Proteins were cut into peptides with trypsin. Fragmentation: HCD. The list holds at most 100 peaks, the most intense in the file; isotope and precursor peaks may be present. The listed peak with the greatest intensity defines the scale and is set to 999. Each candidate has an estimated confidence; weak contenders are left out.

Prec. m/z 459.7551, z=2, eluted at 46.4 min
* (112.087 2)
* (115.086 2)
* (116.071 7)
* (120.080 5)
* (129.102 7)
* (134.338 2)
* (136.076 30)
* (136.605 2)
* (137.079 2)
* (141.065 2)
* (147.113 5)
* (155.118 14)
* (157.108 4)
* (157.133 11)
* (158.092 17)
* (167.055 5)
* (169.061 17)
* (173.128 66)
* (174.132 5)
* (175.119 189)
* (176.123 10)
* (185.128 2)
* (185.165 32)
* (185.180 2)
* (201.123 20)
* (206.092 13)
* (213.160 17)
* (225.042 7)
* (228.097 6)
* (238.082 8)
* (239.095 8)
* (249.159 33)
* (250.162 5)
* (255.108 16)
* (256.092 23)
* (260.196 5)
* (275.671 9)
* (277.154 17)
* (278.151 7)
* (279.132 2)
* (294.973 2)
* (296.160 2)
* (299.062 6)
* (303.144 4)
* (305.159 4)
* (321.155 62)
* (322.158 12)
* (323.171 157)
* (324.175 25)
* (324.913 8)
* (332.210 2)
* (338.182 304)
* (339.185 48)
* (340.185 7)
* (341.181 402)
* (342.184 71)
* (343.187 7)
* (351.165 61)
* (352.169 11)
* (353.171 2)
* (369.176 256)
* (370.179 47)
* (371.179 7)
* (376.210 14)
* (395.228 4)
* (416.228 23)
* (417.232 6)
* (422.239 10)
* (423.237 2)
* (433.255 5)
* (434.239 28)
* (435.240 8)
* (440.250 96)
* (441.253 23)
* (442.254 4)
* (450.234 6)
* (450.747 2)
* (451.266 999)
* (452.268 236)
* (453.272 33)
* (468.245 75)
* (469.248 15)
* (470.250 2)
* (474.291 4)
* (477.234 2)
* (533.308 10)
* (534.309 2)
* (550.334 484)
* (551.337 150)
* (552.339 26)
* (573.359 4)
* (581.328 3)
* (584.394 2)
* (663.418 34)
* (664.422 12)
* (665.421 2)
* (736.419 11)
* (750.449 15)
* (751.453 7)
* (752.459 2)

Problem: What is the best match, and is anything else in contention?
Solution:
1. [Gln->pyro-Glu]-QGSLVLYR | 99%

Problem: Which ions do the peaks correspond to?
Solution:
112.087  imm R-NH3
136.076  imm Y
137.079  imm Y 13C
141.065  a2
157.108  y1-H2O
158.092  y1-NH3
169.061  b2
173.128  int. SL-CO
174.132  int. SL-CO 13C
175.119  y1
176.123  y1 13C
185.165  int. LV-CO
201.123  int. SL
213.160  int. LV
228.097  a3
238.082  b3-H2O
249.159  int. LY-CO
250.162  int. LY-CO 13C
256.092  b3
275.671  y4^2+
277.154  int. LY
321.155  y2-NH3
322.158  y2-NH3 13C
332.210  y5^2+
338.182  y2
339.185  y2 13C
340.185  y2 13C2
341.181  a4
342.184  a4 13C
343.187  a4 13C2
351.165  b4-H2O
352.169  b4-H2O 13C
353.171  b4-H2O 13C2
369.176  b4
370.179  b4 13C
371.179  b4 13C2
433.255  y3-H2O
434.239  y3-NH3
435.240  y3-NH3 13C
440.250  a5
441.253  a5 13C
442.254  a5 13C2
450.234  b5-H2O
450.747  prec-H2O^2+
451.266  y3
452.268  y3 13C
453.272  y3 13C2
468.245  b5
469.248  b5 13C
470.250  b5 13C2
533.308  y4-NH3
534.309  y4-NH3 13C
550.334  y4
551.337  y4 13C
552.339  y4 13C2
581.328  b6
663.418  y5
664.422  y5 13C
665.421  y5 13C2
750.449  y6
751.453  y6 13C
752.459  y6 13C2

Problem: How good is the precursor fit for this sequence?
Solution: Compared with the calculated m/z (459.7558), the error amounts to -1.5 ppm.

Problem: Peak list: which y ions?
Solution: y1, y2, y3, y4, y5 and y6.

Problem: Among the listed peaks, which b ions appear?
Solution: b2, b3, b4, b5 and b6.

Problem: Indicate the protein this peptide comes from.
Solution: Ribonucleases P/MRP protein subunit POP1 (POP1, Q99575), residues 289 to 296.